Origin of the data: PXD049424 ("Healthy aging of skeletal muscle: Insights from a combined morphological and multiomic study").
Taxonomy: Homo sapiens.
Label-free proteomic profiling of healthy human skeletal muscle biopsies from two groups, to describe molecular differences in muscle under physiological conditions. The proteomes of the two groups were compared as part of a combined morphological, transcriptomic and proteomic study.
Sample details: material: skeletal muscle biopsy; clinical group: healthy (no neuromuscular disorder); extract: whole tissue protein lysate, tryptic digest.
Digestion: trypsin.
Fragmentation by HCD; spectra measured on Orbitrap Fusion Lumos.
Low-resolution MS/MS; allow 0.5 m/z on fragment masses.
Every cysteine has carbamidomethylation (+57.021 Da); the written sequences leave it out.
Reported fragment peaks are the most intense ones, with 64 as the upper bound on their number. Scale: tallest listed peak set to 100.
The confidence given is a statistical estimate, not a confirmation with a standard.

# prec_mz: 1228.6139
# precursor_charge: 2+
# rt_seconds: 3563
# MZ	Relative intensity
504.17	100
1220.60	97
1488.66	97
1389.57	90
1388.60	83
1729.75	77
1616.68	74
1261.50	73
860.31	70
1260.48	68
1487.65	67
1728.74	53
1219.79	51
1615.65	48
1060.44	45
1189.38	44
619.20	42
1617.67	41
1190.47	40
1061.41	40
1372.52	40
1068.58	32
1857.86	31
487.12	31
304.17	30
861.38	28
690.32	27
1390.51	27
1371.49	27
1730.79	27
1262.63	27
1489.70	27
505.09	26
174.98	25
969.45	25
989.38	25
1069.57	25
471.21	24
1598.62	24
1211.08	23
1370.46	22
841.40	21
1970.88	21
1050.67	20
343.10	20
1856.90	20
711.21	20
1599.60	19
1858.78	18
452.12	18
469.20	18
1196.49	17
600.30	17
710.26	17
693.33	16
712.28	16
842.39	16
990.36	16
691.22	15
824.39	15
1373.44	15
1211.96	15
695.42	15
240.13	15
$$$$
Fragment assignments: 174.98 y1, 240.13 b2-H2O, 304.17 y2, 469.20 b4-H2O, 487.12 b4, 504.17 y4, 505.09 y4 iso1, 600.30 b5, 619.20 y5, 690.32 y6, 691.22 y6 iso1, 710.26 b6-H2O, 711.21 b6-NH3, 824.39 b7-NH3, 841.40 b7, 969.45 b8, 989.38 y9, 990.36 y9 iso1, 1060.44 y10, 1068.58 b9, 1069.57 b9 iso1, 1189.38 y11, 1190.47 y11 iso1, 1196.49 b10, 1219.79 precursor-H2O(2+), 1260.48 y12, 1370.46 y13-H2O, 1371.49 y13-NH3, 1388.60 y13, 1389.57 y13 iso1, 1487.65 y14, 1598.62 y15-NH3, 1599.60 y15-NH3 iso1, 1615.65 y15, 1728.74 y16, 1856.90 y17
Potential peptides: {"EKNDLQLQVQAEADALADAEER": "fairly high, 90%"}
Mods: none
Calculated mass: 2455.1827 Da
Error: +12.4 ppm
Bond coverage: 15 of 21
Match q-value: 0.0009
Source protein: Myosin-4 (MYH4, Q9Y623)